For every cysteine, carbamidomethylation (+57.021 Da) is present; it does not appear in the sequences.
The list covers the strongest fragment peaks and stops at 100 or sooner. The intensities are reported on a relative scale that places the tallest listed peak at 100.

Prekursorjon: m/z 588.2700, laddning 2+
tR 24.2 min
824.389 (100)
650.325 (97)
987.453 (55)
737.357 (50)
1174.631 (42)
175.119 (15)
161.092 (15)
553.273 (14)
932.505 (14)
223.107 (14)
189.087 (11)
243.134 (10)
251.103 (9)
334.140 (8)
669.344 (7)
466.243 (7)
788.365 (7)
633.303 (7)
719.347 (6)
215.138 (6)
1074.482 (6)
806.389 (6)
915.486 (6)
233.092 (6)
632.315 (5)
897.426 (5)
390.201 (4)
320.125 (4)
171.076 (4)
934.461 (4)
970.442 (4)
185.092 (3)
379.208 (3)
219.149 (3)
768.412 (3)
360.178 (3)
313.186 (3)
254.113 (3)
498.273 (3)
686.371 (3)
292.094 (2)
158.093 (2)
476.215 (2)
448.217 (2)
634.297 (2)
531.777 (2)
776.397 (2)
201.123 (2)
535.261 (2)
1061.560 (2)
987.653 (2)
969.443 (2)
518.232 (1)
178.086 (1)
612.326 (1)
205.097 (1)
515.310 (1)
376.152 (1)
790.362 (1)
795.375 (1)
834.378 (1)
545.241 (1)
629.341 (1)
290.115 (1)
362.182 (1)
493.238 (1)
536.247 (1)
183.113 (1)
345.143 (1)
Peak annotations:
y1-NH3 158.093
a2 161.092
b2-H2O 171.076
y1 175.119
int. SP 185.092
b2 189.087
int. GF 205.097
int. SY-CO 223.107
int. SY-H2O 233.092
int. SY 251.103
b3-H2O 334.140
y7-H2O^2 360.178
y3-NH3 362.182
y3 379.208
y4 466.243
int. PSSGF 476.215
y5-H2O 535.261
y5-NH3 536.247
y5 553.273
y6-H2O 632.315
y6-NH3 633.303
y6 650.325
y7-H2O 719.347
y7 737.357
y8 824.389
y9-H2O 969.443
y9 987.453
y10 1074.482
Assignment: TSYSSPSSGFR
Probability: 0.99
Elemental formula: C50H74N14O19 | Calculated mass: 1174.5255 Da | Precursor error: -0.0 ppm

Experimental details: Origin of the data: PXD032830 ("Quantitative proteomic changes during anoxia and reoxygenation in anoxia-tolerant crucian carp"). The sample: organism: Carassius carassius. Protein cleavage by trypsin. Instrument: Q Exactive.